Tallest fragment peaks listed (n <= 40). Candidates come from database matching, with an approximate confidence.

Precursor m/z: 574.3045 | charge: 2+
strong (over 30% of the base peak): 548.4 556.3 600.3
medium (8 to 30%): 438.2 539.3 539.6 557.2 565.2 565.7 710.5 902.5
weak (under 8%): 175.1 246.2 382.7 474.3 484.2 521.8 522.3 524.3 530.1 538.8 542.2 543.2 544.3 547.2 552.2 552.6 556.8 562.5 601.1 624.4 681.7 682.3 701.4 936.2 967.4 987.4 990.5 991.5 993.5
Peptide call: [+304.2071]-QDPQEAR [80%]
Precursor neutral mass: 1146.594 Da
Marked peaks: y1 = 175.1, y2 = 246.2, b2 = 548.4, parent-H2O++ = 565.2, y5 = 600.3, b5 = 902.5

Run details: The biological source of the sample is Streptomyces formicae. Experimental condition: material: whole-cell biomass; medium: SFM agar; time: 5 days growth. The sample was digested using trypsin. Recorded with CID fragmentation (instrument: Orbitrap Eclipse). MS2 resolution: low (0.5 m/z tolerance).